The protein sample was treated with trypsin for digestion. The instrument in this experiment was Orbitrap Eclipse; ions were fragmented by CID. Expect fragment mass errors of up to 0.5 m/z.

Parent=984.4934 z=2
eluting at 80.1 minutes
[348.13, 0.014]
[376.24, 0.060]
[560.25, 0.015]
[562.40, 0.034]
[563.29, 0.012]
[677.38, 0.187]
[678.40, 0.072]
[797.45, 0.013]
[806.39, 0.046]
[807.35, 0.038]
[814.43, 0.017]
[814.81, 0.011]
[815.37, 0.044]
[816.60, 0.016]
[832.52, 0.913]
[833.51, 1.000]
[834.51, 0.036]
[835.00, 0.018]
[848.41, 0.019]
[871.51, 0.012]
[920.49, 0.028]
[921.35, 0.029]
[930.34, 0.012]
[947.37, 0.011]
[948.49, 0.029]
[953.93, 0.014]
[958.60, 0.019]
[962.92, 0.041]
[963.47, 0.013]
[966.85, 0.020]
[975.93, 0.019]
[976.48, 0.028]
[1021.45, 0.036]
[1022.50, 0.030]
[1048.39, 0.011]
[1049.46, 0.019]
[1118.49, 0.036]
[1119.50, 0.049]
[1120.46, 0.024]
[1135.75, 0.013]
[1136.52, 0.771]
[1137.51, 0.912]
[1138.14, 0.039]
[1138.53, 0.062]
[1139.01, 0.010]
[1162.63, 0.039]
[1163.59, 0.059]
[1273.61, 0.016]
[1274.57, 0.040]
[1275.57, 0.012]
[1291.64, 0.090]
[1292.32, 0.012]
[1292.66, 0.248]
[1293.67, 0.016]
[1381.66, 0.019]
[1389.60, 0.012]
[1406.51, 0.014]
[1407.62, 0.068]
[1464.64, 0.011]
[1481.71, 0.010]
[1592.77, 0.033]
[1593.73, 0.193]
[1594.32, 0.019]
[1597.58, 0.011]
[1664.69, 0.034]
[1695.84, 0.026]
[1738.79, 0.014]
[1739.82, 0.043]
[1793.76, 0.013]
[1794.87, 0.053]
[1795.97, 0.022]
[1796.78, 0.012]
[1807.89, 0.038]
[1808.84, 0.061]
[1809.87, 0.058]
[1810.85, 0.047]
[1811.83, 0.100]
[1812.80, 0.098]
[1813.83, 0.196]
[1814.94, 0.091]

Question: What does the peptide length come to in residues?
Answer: Peptide length = 14 residues.

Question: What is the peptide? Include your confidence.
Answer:
- (+304.21)-AWDENTDPFTNVVR: 0.99

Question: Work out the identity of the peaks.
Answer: 376.24 -> b1; 562.40 -> b2; 563.29 -> b2 isotope; 677.38 -> b3; 678.40 -> b3 isotope; 806.39 -> b4; 815.37 -> y7-NH3; 832.52 -> y7; 920.49 -> b5; 1021.45 -> b6; 1118.49 -> b7-H2O; 1119.50 -> b7-NH3; 1120.46 -> b7-NH3 isotope; 1136.52 -> b7; 1162.63 -> y10; 1274.57 -> y11-NH3; 1275.57 -> y11-NH3 isotope; 1291.64 -> y11; 1481.71 -> b10; 1592.77 -> y13